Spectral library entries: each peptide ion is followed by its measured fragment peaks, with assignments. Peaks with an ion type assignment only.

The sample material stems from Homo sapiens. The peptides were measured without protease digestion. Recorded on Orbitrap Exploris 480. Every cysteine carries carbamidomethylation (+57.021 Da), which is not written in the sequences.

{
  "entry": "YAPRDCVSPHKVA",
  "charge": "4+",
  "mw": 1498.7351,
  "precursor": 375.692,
  "peaks": [[110.072, 7, "immonium H"], [133.043, 6, "immonium C(cam)"], [136.076, 100, "immonium Y"], [207.113, 39, "a2"], [235.109, 7, "b2"], [276.170, 11, "y5++"], [317.219, 7, "y3"], [422.552, 37, "y11+++"], [446.232, 17, "y12+++"], [454.278, 5, "y4"], [551.331, 18, "y5"], [638.364, 5, "y6"]]
}
Certainty: very high, 99%

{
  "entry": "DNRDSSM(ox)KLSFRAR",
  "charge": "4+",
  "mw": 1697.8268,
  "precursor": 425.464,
  "peaks": [[120.081, 6, "immonium F"], [175.119, 4, "y1"], [318.682, 6, "y5++"], [342.198, 3, "y8+++"], [375.224, 30, "y6++"], [386.180, 6, "b3"], [396.706, 10, "y13++++"], [396.959, 9, "y13++++ iso1"], [400.215, 11, "y10+++"], [409.465, 100, "prec-CH4SO++++"], [409.715, 84, "prec-CH4SO++++ iso1"], [420.959, 10, "prec-H2O++++"], [439.274, 25, "y7++"], [473.214, 3, "a4"], [480.791, 15, "y8-CH4SO++"], [501.204, 18, "b4"], [512.788, 6, "y8++"], [524.304, 7, "y9-CH4SO++"], [556.306, 3, "y9++"], [588.236, 4, "b5"], [675.275, 4, "b6"]]
}
Certainty: very high, 99%